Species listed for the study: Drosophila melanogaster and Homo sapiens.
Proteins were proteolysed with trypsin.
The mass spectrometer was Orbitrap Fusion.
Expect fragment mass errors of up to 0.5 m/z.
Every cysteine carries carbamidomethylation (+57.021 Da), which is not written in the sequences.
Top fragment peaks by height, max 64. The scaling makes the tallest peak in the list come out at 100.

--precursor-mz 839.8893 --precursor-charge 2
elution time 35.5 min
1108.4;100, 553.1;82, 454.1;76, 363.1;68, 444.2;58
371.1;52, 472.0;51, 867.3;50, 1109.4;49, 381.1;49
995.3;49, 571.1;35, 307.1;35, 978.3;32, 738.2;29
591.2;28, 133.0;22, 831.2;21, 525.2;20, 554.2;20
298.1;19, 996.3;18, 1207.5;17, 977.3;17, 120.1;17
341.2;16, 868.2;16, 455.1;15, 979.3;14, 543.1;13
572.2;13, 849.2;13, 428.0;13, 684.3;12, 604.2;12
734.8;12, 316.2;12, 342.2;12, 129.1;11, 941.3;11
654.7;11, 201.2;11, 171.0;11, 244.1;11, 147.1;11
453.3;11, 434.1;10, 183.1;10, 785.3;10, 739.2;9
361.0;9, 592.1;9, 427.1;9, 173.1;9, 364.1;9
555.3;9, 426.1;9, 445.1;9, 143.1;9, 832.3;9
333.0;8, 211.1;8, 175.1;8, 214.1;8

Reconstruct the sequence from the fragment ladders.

The neutral mass of the precursor (m/z 839.8893, 2+) is 1677.764 Da.

y-ion series, C-terminus onward, starting at 19.018 (water plus a proton):
y1 147.1: +128.1 = K/Q
y2 307.1: +160.0 = C(+57.02)
y3 444.2: +137.1 = H
y4 591.2: +147.0 = F
y5 738.2: +147.0 = F
y6 867.3: +129.1 = E
y7 995.3: +128.0 = K/Q
y8 1108.4: +113.1 = L/I
y9 1207.5: +99.1 = V
Subtracting the last y ion from MH+: 471.3 = a gap, not read here

b series, reading in from the N-terminus, initial value a proton (1.007):
b2 211.1: +210.1 = possibly L/I + P
b3 371.1: +160.0 = C(+57.02)
b4 472.0: +100.9 = T
b5 571.1: +99.1 = V
b6 684.3: +113.2 = L/I
b8 941.3: +257.0 = possibly A + W, or C(+57.02) + P, or E + K/Q, or R + T

From these steps alone: (210.1 Da)CTVL(K/Q)EFFHC(K/Q). Mass does not tell L from I, so L stands for either.

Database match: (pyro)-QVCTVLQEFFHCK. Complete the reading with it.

210.1: (pyro)-QV, 210.100 by calculation
Whole peptide: calculated 1677.764 Da, measured 1677.764.

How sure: very strong, 99%
Peak identities:
  120.1 imm(F)
  129.1 y1-H2O
  147.1 y1
  183.1 a2
  211.1 b2
  307.1 y2
  371.1 b3
  426.1 y3-H2O
  427.1 y3-NH3
  434.1 y6^2+
  444.2 y3
  445.1 y3 isotope
  454.1 b4-H2O
  472.0 b4
  543.1 a5
  553.1 b5-H2O
  571.1 b5
  572.2 b5 isotope
  591.2 y4
  592.1 y4 isotope
  604.2 y9^2+
  654.7 y10^2+
  684.3 b6
  734.8 y11^2+
  738.2 y5
  739.2 y5 isotope
  867.3 y6
  868.2 y6 isotope
  941.3 b8
  977.3 y7-H2O
  995.3 y7
  996.3 y7 isotope
  1108.4 y8
  1109.4 y8 isotope
  1207.5 y9